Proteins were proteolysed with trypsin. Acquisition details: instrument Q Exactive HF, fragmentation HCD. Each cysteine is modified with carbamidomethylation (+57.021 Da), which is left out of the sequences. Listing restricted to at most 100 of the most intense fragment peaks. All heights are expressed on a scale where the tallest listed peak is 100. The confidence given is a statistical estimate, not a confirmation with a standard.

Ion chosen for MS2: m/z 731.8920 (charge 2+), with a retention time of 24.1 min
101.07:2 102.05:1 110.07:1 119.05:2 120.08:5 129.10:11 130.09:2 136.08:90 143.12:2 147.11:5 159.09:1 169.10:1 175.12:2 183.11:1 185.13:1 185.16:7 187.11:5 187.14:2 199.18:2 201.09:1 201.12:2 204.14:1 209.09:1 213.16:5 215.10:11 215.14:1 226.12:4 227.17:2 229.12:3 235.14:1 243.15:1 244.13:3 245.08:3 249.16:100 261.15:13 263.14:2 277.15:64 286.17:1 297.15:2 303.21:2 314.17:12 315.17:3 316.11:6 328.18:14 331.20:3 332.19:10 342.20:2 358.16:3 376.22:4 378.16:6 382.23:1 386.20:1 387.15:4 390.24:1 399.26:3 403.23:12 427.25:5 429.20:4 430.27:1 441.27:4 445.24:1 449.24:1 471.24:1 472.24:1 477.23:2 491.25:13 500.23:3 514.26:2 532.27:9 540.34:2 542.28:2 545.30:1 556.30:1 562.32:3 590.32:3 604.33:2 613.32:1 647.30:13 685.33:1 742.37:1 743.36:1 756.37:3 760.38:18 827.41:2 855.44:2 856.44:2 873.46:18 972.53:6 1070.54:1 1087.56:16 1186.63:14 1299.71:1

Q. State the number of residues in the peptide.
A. The peptide is 13 residues long.

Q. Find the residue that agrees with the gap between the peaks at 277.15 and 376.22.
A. Between the peaks lies a gap of 99.07, matching valine (V), for which the residue mass is 99.07.

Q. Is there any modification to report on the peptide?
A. No modifications to list.

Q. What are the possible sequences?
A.
#1 YLVDVILDEAANK - 0.99

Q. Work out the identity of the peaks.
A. immonium E = 102.05; y1-H2O+ = 129.10; y1-NH3+ = 130.09; immonium Y = 136.08; y1+ = 147.11; internal-LV-CO = 185.16; internal-VD-CO = 187.11; internal-IL-CO = 199.18; internal-EA = 201.09; internal-LD-CO = 201.12; internal-LV = 213.16; internal-VD = 215.10; internal-IL = 227.17; internal-LD = 229.12; y2-H2O+ = 243.15; y2-NH3+ = 244.13; internal-DE = 245.08; a2+ = 249.16; y2+ = 261.15; b2+ = 277.15; internal-VDV = 314.17; internal-DEA = 316.11; internal-LVD = 328.18; y3+ = 332.19; internal-ILD = 342.20; internal-LDE = 358.16; b3+ = 376.22; y4-NH3+ = 386.20; internal-DEAA = 387.15; y4+ = 403.23; internal-LVDV = 427.25; internal-LDEA = 429.20; internal-DVIL = 441.27; internal-ILDE = 471.24; b4+ = 491.25; y5-H2O+ = 514.26; y5+ = 532.27; a5+ = 562.32; b5+ = 590.32; y6+ = 647.30; y7-H2O+ = 742.37; y7-NH3+ = 743.36; y7+ = 760.38; y8-NH3+ = 856.44; y8+ = 873.46; y9+ = 972.53; y10+ = 1087.56; y11+ = 1186.63; y12+ = 1299.71

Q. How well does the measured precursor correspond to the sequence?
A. The error is -1.4 ppm relative to the theoretical m/z of 731.8930.

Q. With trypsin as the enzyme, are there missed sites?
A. Missed sites: 0.

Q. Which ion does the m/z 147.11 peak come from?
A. At m/z 147.11: y1+, corresponding to the last residue (K), charge 1+.

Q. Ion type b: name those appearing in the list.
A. b2, b3, b4 and b5.